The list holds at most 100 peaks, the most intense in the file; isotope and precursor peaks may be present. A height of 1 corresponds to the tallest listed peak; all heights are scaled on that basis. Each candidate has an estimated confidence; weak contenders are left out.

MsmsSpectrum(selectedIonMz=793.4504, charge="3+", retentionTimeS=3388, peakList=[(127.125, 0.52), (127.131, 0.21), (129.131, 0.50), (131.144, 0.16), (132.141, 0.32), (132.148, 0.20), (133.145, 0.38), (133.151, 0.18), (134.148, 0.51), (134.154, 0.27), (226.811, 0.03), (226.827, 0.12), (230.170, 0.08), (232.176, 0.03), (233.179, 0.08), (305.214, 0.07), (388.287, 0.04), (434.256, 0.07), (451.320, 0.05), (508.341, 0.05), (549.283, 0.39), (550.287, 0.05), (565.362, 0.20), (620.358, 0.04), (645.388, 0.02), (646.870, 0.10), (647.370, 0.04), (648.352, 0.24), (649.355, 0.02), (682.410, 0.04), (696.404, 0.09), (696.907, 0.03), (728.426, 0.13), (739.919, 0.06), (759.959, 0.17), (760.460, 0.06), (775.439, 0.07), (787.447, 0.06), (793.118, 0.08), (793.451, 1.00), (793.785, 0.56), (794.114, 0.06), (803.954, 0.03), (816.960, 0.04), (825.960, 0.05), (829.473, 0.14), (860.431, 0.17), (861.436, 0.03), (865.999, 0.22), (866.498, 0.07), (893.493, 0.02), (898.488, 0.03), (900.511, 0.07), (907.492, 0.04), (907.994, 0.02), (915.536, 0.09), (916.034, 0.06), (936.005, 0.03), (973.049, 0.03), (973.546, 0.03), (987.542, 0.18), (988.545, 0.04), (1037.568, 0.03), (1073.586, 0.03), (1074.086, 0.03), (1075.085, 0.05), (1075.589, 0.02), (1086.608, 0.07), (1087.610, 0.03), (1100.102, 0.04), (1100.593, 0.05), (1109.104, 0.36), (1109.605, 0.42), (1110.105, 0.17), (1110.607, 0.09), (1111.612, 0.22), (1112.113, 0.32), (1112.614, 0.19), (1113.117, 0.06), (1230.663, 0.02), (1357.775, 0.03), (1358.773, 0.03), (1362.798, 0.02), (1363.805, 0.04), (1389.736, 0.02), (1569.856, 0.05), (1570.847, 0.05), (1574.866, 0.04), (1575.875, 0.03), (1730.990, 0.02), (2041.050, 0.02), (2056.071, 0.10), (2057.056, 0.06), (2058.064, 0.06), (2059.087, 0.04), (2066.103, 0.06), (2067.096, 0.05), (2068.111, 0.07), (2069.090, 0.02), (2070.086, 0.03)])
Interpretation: (tmtpro)-EDVPDK(tmtpro)VSATYGGK(tmtpro) - 0.99
Modified residues: a TMTpro tag on the N-terminus, a TMTpro tag on K6 and a TMTpro tag on K14 | Chemical formula: C87[13C]21H175N19[15N]6O33 | Precursor error: -0.7 ppm | Bonds covered: 12 of 13 | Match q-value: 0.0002 | Protein: Malate dehydrogenase (mdh, Q6MM15) | Residues: 246-259 | Organism: Bdellovibrio bacteriovorus | Precursor neutral mass: 2377.329 Da
Peak annotations: 793.451 -> prec+++ | 793.785 -> prec+++ isotope | 127.125 -> reporter ion | 134.148 -> reporter ion | 129.131 -> reporter ion | 549.283 -> b2+ | 133.145 -> reporter ion | 132.141 -> reporter ion | 134.154 -> reporter ion | 648.352 -> b3+ | 865.999 -> y11++ | 127.131 -> reporter ion | 132.148 -> reporter ion | 565.362 -> y3+ | 133.151 -> reporter ion | 987.542 -> y7+ | 860.431 -> b5+ | 759.959 -> y9++ | 131.144 -> reporter ion | 829.473 -> y5+ | 728.426 -> y4+ | 646.870 -> b6++ | 696.404 -> b7++ | 915.536 -> y12++ | 866.498 -> y11++ isotope | 900.511 -> y6+ | 434.256 -> b1+ | 1086.608 -> y8+ | 775.439 -> b9++ | 305.214 -> cleaved tag | 787.447 -> prec-H2O+++ | 739.919 -> b8++ | 794.114 -> prec+++ 2nd isotope | 760.460 -> y9++ isotope | 916.034 -> y12++ isotope | 825.960 -> b10++ | 508.341 -> y2+ | 451.320 -> y1+ | 550.287 -> b2+ isotope | 907.492 -> b11++ | 988.545 -> y7+ isotope | 816.960 -> b10-H2O++ | 647.370 -> b6++ isotope | 620.358 -> a3+ | 898.488 -> b11-H2O++ | 936.005 -> b12++ | 973.049 -> y13++ | 696.907 -> b7++ isotope | 973.546 -> y13++ isotope | 861.436 -> b5+ isotope | 1087.610 -> y8+ isotope | 907.994 -> b11++ isotope | 645.388 -> internal PDK(tmtpro) | 649.355 -> b3+ isotope | 1730.990 -> y11+

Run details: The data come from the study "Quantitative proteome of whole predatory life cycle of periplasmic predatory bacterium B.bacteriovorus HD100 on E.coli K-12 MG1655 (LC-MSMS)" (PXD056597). The biological material was derived from Bdellovibrio bacteriovorus HD100. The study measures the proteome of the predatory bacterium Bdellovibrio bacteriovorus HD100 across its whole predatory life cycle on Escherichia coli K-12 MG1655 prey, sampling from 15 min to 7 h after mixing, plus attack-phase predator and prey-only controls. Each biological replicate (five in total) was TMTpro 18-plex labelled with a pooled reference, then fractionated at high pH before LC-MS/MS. Proteolytic enzyme: trypsin. These spectra were measured on Orbitrap Fusion Lumos.